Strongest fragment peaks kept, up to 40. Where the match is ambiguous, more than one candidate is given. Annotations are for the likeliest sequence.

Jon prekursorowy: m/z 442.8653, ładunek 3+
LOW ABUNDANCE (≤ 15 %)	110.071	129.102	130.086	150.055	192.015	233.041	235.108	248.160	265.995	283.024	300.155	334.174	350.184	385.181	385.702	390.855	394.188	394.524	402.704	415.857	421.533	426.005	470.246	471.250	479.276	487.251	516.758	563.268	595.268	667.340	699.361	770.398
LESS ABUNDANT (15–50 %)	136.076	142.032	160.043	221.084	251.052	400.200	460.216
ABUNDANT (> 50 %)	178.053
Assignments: 248.160 [y2], 667.340 [y5], 334.174 [y5^2], 402.704 [y6^2], 460.216 [y7^2], 516.758 [y8^2], 129.102 [y1-18], 130.086 [y1-17], 487.251 [y4-17], 394.188 [y6-17^2], 421.533 [parent-64^3], 110.071 [immonium H], 136.076 [immonium Y]
Putative peptide: M(+15.99)M(+15.99)LDHYQQTK (very high)
Formula: C55H87N15O19S2; Theoretical neutral mass: 1325.5744 Da; Bonds covered: 5 of 9; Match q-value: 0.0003; Order not fixed by the main ion series: Y6-Q8, T9-K10

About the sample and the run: Metaproteomic analysis of biological traces recovered from historical garments to identify proteins from humans, microbes and other organisms. Thirteen textile samples were analysed. Conditions of this sample: material: biological traces on historical clothing; extract: SDS-PAGE single band, trypsin digest. The protease used was trypsin. Instrument for these spectra: Orbitrap Astral.